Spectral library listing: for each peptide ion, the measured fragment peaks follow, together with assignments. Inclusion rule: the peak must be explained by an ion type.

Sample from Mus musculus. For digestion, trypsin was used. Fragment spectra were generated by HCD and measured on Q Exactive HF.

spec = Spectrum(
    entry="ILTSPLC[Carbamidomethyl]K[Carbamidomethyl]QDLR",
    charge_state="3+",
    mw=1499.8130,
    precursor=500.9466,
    masses=[158.093,175.119,199.181,227.176,288.203,531.289,543.791,716.407,876.438,989.523,1086.575],
    heights=[25,82,40,11,100,13,15,13,34,18,23],
    assignment=["y1-NH3","y1","a2","b2","y2","y4","y8²⁺","y5","y6","y7","y8"]
)
Match probability: 0.90